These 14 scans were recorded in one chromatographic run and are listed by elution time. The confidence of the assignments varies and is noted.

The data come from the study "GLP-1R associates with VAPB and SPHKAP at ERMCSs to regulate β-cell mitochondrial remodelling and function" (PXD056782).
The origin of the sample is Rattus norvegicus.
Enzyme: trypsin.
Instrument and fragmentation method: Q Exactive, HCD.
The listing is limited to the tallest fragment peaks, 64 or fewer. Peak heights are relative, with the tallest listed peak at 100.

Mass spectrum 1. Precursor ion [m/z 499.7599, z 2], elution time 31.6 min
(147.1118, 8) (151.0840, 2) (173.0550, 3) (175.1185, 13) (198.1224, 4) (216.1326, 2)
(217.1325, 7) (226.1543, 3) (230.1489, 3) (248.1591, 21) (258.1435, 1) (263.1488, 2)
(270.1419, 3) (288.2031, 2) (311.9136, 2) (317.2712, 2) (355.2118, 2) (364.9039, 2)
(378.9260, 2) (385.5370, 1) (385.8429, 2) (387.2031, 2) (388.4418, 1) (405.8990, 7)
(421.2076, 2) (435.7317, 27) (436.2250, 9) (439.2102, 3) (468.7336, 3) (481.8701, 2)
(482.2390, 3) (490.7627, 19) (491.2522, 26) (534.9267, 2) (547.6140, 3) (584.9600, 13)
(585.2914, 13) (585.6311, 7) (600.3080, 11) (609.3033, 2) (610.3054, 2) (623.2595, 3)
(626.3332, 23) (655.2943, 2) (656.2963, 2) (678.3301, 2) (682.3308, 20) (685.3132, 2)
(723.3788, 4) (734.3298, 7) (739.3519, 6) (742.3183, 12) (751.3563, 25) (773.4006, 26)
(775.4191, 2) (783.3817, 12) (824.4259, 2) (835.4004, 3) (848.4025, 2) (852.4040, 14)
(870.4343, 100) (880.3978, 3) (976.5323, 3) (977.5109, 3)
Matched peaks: y1 (147.1118) | y2 (248.1591) | y6 (682.3308) | y7 (783.3817) | b2 (216.1326) | b7 (751.3563) | b8 (852.4040) | y2-H2O (230.1489) | b2-H2O (198.1224) | b7-NH3 (734.3298)
Hits:
- KSTPLSDTK with a sodium ion in place of a proton (+21.982 Da); the site is not settled (confidence 0.90)
Protein: Microtubule-associated protein 1B (Map1b, P15205); Protein positions: 739-747

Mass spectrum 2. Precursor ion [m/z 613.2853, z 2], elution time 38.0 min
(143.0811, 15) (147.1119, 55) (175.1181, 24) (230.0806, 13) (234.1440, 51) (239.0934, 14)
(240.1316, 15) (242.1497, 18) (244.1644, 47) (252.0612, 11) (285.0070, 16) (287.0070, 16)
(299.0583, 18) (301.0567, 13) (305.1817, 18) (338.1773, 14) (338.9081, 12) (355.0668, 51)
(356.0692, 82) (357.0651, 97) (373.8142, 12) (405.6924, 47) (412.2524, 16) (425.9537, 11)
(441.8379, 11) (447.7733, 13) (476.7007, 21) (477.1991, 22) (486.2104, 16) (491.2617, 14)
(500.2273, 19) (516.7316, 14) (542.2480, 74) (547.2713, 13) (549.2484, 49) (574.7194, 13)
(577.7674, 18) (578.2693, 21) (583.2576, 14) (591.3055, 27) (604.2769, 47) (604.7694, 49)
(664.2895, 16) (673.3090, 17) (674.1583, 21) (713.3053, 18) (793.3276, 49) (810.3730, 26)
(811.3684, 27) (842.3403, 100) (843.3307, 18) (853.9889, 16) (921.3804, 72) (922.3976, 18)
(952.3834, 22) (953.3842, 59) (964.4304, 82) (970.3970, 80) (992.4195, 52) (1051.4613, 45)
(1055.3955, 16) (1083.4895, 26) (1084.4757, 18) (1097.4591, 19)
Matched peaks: y1 (147.1119) | y2 (234.1440) | y3 (305.1817) | y6 (713.3053) | y7 (842.3403) | y8 (970.3970) | y9 (1083.4895) | y9++ (542.2480) | y10++ (577.7674) | b2 (143.0811) | b6 (664.2895) | b7 (793.3276) | b8 (921.3804) | b9 (992.4195) | y8-H2O (952.3834) | y8-NH3 (953.3842) | y8-H2O++ (476.7007) | y8-NH3++ (477.1991) | a9 (964.4304) | p-H2O++ (604.2769) | p-NH3++ (604.7694) | int(LQ) (242.1497) | y10++ M+1 (578.2693)
Hits:
- AALQEEEQASK with a sodium ion in place of a proton (+21.982 Da); the site is not settled (confidence 0.90)

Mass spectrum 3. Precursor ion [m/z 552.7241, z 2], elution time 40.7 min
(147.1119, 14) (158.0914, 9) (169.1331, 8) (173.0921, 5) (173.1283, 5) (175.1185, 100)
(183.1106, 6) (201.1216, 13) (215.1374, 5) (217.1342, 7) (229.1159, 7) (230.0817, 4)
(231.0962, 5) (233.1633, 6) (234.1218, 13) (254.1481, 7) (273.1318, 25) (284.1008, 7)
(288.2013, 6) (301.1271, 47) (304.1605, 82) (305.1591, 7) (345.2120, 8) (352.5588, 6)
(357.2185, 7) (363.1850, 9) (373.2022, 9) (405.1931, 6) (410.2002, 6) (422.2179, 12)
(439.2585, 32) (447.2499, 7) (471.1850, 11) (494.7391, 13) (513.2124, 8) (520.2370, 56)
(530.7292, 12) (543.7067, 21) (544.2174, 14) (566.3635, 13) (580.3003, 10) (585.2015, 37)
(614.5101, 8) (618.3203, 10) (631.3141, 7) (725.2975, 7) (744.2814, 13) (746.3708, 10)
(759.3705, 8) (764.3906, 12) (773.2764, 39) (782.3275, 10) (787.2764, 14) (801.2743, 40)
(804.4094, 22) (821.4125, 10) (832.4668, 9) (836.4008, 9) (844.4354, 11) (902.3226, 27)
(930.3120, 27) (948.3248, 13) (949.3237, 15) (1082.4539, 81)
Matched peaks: y1 (175.1185) | y2 (304.1605) | y4 (520.2370) | y7++ (471.1850) | b2 (301.1271) | b4 (585.2015) | b6 (801.2743) | b7 (930.3120) | y1-NH3 (158.0914) | y6-NH3 (787.2764) | b4-H2O++ (284.1008) | a2 (273.1318) | a6 (773.2764) | a7 (902.3226) | p-H2O++ (543.7067)
Hits:
- YHFDSEER plus a sodium ion in place of a proton (+21.982 Da), site not determined (confidence 0.90)
Protein: Paternally-expressed gene 3 protein (Peg3, A0A8I5Y6D0); Protein positions: 351-358

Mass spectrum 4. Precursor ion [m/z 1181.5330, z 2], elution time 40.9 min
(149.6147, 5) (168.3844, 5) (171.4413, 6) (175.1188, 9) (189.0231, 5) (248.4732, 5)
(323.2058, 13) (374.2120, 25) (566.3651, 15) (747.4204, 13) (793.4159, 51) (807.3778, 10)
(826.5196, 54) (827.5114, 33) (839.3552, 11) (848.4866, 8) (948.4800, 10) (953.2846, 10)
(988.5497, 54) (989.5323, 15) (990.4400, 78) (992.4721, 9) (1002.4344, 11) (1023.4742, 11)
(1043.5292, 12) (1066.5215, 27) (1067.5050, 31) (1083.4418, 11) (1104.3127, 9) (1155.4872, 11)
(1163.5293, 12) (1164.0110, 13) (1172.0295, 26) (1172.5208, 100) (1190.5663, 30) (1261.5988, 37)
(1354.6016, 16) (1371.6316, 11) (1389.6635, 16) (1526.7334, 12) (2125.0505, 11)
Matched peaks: y1 (175.1188) | y3 (374.2120) | y9 (990.4400) | y11 (1190.5663) | y12 (1261.5988) | y13 (1389.6635) | y14 (1526.7334) | y15++ (807.3778) | b14 (1371.6316) | b11-NH3 (1083.4418) | b14-NH3 (1354.6016) | p-H2O++ (1172.0295) | p-NH3++ (1172.5208)
Hits:
- QASSSSAESHQASLPSTESDQAR as its M+1 isotope (confidence 0.90)
Mods: none; Cleavages seen: 8 of 22

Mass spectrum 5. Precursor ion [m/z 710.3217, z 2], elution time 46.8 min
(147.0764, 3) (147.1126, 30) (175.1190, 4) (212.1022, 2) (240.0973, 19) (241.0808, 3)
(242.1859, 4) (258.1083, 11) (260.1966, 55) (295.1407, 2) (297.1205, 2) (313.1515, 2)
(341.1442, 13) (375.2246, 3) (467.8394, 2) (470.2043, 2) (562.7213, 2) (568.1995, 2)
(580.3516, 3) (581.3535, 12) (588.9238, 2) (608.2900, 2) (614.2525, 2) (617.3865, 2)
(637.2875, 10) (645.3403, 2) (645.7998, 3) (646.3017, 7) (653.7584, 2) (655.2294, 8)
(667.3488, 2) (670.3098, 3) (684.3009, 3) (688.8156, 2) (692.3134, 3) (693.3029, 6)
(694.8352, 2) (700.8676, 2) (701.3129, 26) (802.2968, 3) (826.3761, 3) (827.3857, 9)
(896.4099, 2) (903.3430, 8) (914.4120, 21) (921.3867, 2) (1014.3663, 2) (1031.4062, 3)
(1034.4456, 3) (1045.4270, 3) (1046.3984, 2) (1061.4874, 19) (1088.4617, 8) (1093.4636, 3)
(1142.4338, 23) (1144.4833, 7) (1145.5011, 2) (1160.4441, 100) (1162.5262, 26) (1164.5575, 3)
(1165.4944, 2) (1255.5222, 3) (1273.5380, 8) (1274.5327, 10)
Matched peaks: none
Hits: no reliable match

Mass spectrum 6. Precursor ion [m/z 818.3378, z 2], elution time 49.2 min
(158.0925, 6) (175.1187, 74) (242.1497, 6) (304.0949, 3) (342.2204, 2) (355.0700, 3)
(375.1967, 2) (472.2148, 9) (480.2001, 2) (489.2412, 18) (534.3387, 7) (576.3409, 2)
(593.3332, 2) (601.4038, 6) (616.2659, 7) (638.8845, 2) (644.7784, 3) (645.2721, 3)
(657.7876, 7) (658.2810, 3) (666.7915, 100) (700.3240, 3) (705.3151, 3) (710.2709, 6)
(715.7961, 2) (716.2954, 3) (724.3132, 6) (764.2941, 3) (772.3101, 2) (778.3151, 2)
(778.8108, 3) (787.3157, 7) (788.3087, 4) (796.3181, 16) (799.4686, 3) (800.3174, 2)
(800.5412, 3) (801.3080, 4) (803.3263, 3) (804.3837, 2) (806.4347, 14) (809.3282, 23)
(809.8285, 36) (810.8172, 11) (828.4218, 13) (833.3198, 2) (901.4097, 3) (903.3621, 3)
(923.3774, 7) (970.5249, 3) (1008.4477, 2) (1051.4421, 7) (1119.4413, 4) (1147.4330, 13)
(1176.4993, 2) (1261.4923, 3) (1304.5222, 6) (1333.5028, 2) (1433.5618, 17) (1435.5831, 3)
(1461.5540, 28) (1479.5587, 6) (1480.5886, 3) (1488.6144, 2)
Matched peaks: none
Hits: no confident match

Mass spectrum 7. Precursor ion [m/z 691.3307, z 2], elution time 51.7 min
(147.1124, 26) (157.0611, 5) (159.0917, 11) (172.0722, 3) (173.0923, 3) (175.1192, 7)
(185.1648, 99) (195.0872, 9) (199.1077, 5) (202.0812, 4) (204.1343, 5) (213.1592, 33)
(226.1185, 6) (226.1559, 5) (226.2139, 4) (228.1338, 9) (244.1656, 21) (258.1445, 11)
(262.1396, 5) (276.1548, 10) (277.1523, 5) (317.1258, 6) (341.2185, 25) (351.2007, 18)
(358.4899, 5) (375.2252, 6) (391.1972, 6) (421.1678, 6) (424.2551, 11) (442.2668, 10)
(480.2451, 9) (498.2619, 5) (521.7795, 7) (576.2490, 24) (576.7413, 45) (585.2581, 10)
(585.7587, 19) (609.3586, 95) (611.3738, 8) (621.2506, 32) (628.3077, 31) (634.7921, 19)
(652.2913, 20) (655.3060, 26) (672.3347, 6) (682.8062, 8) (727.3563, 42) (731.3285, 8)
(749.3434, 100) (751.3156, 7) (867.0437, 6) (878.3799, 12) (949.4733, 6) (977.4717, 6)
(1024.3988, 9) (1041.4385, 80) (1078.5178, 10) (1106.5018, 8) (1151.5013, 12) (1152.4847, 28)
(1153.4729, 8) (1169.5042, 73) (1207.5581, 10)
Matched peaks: y1 (147.1124) | y2 (276.1548) | y6 (727.3563) | y7 (878.3799) | y8 (1041.4385) | y9 (1169.5042) | y9++ (585.2581) | y10++ (634.7921) | b2 (213.1592) | b3 (341.2185) | b5 (655.3060) | b8 (977.4717) | b9 (1106.5018) | y2-H2O (258.1445) | y9-H2O (1151.5013) | y9-NH3 (1152.4847) | y9-H2O++ (576.2490) | y9-NH3++ (576.7413) | a2 (185.1648) | a8 (949.4733) | a9 (1078.5178) | int(PQ) (226.1185) | int(VQ) (228.1338) | int(VQY) (391.1972)
Hits:
- LVQYEPPQEEK with a sodium ion in place of a proton (+21.982 Da) (unlocalised) (confidence 0.90)
Protein: RCG31143 (Mycbp, A6IS38); Protein positions: 90-100

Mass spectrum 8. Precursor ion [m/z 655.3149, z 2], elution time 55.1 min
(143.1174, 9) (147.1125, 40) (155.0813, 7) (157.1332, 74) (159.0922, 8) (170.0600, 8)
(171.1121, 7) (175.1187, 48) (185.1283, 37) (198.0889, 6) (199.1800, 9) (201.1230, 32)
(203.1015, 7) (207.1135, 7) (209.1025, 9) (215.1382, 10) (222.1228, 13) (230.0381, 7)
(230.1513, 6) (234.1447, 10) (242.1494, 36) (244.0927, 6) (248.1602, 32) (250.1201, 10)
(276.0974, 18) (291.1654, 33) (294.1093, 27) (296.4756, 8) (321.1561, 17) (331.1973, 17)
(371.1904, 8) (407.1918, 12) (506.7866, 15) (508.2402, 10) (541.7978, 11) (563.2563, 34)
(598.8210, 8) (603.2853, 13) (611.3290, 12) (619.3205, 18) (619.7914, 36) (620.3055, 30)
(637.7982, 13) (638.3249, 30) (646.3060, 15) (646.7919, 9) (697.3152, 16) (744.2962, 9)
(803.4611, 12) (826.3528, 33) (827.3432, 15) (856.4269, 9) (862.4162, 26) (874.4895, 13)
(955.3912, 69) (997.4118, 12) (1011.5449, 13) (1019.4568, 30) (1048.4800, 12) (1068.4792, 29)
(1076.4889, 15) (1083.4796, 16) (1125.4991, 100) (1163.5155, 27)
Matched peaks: y1 (147.1125) | y2 (234.1447) | y3 (291.1654) | y7 (697.3152) | y8 (826.3528) | y9 (955.3912) | y10 (1068.4792) | y11 (1125.4991) | y11++ (563.2563) | y12++ (619.7914) | b2 (185.1283) | b3 (242.1494) | b10 (1019.4568) | b11 (1076.4889) | b12 (1163.5155) | a2 (157.1332) | p-H2O++ (646.3060) | int(LG-CO) (143.1174) | int(LG) (171.1121)
Hits:
- ALGLEESPAEGSK and a sodium ion in place of a proton (+21.982 Da), position not fixed by the fragments (confidence 0.90)

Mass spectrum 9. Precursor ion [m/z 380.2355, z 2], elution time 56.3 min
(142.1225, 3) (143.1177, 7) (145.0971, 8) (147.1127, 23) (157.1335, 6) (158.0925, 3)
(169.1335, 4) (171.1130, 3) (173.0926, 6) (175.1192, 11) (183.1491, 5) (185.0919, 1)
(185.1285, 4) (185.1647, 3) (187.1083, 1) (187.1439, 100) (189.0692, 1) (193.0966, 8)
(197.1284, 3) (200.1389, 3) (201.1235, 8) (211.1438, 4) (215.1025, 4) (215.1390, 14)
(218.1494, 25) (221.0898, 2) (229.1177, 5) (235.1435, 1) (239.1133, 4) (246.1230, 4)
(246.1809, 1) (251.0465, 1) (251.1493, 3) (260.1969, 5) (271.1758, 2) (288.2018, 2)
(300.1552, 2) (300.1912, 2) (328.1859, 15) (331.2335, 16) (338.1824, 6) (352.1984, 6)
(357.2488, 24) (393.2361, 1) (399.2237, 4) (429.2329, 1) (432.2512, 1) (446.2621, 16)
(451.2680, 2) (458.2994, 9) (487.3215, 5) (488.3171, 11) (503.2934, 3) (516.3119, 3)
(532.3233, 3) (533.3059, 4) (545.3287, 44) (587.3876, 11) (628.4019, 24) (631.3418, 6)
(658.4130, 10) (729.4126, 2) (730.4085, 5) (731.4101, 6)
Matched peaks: y1 (147.1127) | y2 (218.1494) | y3 (331.2335) | y4 (446.2621) | y5 (545.3287) | y6 (658.4130) | b2 (215.1390) | b4 (429.2329) | y2-H2O (200.1389) | y2-NH3 (201.1235) | b2-H2O (197.1284) | a2 (187.1439) | int(IA-CO) (157.1335) | int(IA) (185.1285) | int(VD-CO) (187.1083) | int(VD) (215.1025) | int(DI) (229.1177) | int(DIA) (300.1552) | int(LVD) (328.1859) | int(VDIA) (399.2237)
Hits:
- TLVDIAK (confidence 0.90)
Mods: none; Cleavages seen: 6 of 6

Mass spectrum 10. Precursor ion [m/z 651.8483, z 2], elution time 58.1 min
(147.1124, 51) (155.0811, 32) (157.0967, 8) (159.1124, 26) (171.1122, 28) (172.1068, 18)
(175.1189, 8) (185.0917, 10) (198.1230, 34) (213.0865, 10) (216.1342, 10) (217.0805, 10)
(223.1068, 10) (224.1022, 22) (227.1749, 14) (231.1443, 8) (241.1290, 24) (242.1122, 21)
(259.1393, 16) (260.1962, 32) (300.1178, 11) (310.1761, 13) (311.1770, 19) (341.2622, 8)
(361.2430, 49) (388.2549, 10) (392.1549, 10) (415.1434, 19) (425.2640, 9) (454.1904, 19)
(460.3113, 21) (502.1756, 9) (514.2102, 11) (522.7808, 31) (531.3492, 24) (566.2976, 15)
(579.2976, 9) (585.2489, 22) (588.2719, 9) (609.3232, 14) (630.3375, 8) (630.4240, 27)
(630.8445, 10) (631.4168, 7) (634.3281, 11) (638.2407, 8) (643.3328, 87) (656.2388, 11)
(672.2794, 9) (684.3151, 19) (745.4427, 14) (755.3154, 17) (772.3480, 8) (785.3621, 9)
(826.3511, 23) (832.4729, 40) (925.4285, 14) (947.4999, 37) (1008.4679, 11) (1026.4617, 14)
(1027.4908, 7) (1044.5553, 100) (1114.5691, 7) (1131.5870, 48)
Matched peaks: y1 (147.1124) | y2 (260.1962) | y3 (361.2430) | y4 (460.3113) | y5 (531.3492) | y7 (745.4427) | y8 (832.4729) | y9 (947.4999) | y10 (1044.5553) | y10++ (522.7808) | y11 (1131.5870) | y11++ (566.2976) | b1 (172.1068) | b2 (259.1393) | b7 (772.3480) | y11-NH3 (1114.5691) | b2-H2O (241.1290) | b2-NH3 (242.1122) | b4-NH3 (454.1904) | b7-NH3 (755.3154) | b8-NH3 (826.3511) | b9-NH3 (925.4285) | b10-NH3 (1026.4617) | a2 (231.1443) | p-NH3++ (643.3328) | int(SP-CO) (157.0967) | int(VA) (171.1122) | int(SP) (185.0917) | int(PD) (213.0865) | int(SPD) (300.1178) | int(PDSD) (415.1434) | int(PDSDV) (514.2102) | int(PDSDVA) (585.2489)
Hits:
- (carb)-KSPDSDVAVTLK (confidence 0.90)
Mods: carbamylation on the N-terminus; Cleavages seen: 10 of 11

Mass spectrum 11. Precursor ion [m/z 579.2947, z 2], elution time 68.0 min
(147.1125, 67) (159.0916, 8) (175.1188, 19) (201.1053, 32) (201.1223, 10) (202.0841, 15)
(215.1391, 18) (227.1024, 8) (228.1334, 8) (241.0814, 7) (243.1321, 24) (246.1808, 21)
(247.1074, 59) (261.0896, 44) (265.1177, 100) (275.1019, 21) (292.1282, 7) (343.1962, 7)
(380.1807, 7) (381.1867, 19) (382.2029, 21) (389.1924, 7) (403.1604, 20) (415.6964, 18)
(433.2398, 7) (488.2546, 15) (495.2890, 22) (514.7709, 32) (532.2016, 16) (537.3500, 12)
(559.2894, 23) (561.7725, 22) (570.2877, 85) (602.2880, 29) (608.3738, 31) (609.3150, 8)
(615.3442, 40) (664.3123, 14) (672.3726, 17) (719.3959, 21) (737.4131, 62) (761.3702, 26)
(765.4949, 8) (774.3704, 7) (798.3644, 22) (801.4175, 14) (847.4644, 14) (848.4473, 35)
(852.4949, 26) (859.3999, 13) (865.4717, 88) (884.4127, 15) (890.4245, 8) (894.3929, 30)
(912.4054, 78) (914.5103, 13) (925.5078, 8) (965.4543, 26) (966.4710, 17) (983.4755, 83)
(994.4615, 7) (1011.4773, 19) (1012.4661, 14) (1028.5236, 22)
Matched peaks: none
Hits: unknown

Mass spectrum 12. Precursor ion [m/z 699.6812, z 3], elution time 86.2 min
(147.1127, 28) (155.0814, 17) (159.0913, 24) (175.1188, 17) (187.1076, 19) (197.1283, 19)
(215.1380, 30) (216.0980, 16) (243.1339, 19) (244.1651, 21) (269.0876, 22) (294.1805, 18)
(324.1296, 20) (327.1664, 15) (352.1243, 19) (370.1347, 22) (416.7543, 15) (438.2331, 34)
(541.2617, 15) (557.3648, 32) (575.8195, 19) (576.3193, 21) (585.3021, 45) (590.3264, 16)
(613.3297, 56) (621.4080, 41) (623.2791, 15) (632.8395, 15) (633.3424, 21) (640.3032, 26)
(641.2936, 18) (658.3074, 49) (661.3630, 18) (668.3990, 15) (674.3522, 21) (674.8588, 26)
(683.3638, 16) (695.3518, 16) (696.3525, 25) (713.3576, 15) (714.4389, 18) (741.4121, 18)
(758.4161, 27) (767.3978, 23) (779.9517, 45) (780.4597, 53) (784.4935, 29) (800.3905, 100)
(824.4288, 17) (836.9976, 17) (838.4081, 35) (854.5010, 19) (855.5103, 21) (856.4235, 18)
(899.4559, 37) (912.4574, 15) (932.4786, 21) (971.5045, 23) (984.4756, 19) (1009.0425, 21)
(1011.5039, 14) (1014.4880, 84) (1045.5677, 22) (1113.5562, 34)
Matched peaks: y1 (147.1127) | y2 (294.1805) | y4 (438.2331) | y5 (585.3021) | y6 (713.3576) | y7 (800.3905) | y8 (899.4559) | y9 (1014.4880) | y10 (1113.5562) | b7 (658.3074) | b9 (856.4235) | b10 (984.4756) | y6-H2O (695.3518) | b7-H2O (640.3032) | b7-NH3 (641.2936) | b9-H2O (838.4081) | int(PTQ) (327.1664) | int(PTQVD) (541.2617)
Hits:
- (carb)-KLGGDGSPTQVDVSQFGSFK (confidence 0.85)
- something unlisted (confidence 0.15)
Mods: carbamylation on the N-terminus; Cleavages seen: 11 of 19; Protein: Microtubule-associated protein 1B (Map1b, P15205); Protein positions: 1488-1507

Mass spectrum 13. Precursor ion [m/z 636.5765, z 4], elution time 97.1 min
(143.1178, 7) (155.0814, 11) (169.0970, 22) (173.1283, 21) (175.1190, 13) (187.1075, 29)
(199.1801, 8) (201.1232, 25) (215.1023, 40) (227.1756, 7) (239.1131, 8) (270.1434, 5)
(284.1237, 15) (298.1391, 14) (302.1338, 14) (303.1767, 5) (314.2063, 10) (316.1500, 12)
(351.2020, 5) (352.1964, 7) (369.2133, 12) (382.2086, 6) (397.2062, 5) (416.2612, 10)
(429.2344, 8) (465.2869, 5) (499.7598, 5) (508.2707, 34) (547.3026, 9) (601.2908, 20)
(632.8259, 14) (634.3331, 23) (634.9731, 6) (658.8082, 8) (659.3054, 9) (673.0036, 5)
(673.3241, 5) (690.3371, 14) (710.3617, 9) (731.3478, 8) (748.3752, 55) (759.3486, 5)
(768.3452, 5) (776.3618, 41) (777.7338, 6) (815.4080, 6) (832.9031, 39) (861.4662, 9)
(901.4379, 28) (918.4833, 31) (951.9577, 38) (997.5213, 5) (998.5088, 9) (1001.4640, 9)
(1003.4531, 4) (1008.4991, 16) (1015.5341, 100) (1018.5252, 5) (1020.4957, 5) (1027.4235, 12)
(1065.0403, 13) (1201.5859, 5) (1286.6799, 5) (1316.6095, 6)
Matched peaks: y1 (175.1190) | y2 (303.1767) | y3 (416.2612) | y4 (547.3026) | y5 (634.3331) | y6 (748.3752) | y7 (861.4662) | y8 (918.4833) | y9 (1015.5341) | y9++ (508.2707) | y12++ (690.3371) | y14++ (776.3618) | y15++ (832.9031) | y16++ (901.4379) | y16+++ (601.2908) | y17++ (951.9577) | y17+++ (634.9731) | y18++ (1008.4991) | y19++ (1065.0403) | y19+++ (710.3617) | y22+++ (815.4080) | b2 (215.1023) | b3 (302.1338) | y6-NH3 (731.3478) | y9-H2O (997.5213) | y9-NH3 (998.5088) | y9-NH3++ (499.7598) | b3-H2O (284.1237) | b4-H2O (397.2062) | a2 (187.1075) | int(PG) (155.0814) | int(SI-CO) (173.1283) | int(IL-CO) (199.1801) | int(SI) (201.1232) | int(IL) (227.1756) | int(TH) (239.1131) | int(DSI-H2O) (298.1391) | int(SIL) (314.2063) | int(DSI) (316.1500) | int(LTH) (352.1964) | int(NLPG) (382.2086) | int(DSIL) (429.2344)
Hits:
- VDSILLTHIGDDNLPGINSMLQR and a sodium ion in place of a proton (+21.982 Da), position not fixed by the fragments (confidence 0.90)
Protein: Microtubule-associated protein 1B (Map1b, P15205); Protein positions: 304-326

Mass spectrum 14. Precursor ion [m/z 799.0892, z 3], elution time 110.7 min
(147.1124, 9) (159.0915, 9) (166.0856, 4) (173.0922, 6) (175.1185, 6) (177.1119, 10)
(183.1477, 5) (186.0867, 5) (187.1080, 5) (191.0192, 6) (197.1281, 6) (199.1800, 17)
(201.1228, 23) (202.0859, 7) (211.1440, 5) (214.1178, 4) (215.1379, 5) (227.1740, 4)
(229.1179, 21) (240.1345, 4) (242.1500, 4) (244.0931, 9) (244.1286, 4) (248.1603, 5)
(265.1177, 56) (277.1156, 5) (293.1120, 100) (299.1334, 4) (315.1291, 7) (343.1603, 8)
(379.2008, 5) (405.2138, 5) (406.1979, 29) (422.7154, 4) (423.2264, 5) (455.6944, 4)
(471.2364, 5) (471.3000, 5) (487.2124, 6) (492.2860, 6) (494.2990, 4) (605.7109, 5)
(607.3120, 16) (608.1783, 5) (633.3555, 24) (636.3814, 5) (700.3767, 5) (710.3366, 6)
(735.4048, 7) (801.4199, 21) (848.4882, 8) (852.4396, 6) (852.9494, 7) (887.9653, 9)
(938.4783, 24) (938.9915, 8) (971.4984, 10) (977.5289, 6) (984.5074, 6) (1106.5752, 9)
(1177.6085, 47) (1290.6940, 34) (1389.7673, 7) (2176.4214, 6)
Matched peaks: y1 (147.1124) | y2 (248.1603) | y3 (379.2008) | y4 (492.2860) | y5 (607.3120) | y6 (735.4048) | y7 (848.4882) | y8 (977.5289) | y9 (1106.5752) | y10 (1177.6085) | y11 (1290.6940) | y12 (1389.7673) | y15++ (852.4396) | y16++ (887.9653) | y17++ (938.4783) | b2 (293.1120) | b3 (406.1979) | a2 (265.1177) | int(TA) (173.0922) | int(AN) (186.0867) | int(LT-H2O) (197.1281) | int(LL-CO) (199.1800) | int(EV-CO) (201.1228) | int(LT) (215.1379) | int(LL) (227.1740) | int(EV) (229.1179) | int(NE) (244.0931) | int(KD) (244.1286) | int(ANE) (315.1291) | int(NEV) (343.1603)
Hits:
- YELLTAANEVIAEEIKDLMTK as its M+1 isotope (confidence 0.99)
Mods: none; Cleavages seen: 17 of 20; Protein: General transcription factor IIH subunit 3 (Gtf2h3, Q561R7); Protein positions: 102-122